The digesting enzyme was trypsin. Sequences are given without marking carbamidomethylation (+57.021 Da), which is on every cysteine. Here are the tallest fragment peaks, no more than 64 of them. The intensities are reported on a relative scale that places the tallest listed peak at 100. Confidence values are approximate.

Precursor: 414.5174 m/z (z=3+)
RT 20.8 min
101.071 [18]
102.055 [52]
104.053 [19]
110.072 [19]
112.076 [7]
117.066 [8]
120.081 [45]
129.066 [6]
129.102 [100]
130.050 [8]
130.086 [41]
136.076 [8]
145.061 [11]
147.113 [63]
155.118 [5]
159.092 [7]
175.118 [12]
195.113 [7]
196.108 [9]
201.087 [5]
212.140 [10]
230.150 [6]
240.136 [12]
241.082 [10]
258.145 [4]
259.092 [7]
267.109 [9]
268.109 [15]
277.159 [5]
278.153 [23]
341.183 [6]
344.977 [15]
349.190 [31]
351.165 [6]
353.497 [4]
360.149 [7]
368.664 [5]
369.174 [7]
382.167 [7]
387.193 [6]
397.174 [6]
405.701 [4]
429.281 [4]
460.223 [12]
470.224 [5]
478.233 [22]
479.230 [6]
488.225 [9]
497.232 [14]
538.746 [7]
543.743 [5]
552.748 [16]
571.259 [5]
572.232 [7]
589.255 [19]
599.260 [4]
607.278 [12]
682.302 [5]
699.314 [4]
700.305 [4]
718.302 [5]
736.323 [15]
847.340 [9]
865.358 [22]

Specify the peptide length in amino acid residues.
10 residues in total.

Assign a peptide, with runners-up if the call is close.
M(+15.99)TKEEEEAMK
Est. probability: 0.99

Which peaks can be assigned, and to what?
102.055 = immonium E | 104.053 = immonium M | 129.102 = y1-H2O | 130.086 = y1-NH3 | 147.113 = y1 | 278.153 = y2 | 349.190 = y3 | 360.149 = y6-NH3 2+ | 368.664 = y6 2+ | 460.223 = y4-H2O | 478.233 = y4 | 497.232 = y8 2+ | 538.746 = y9-H2O 2+ | 607.278 = y5 | 718.302 = y6-H2O | 736.323 = y6 | 865.358 = y7

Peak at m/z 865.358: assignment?
The ion observed at m/z 865.358 is y7. It represents the last 7 residues (EEEEAMK), charge 1+.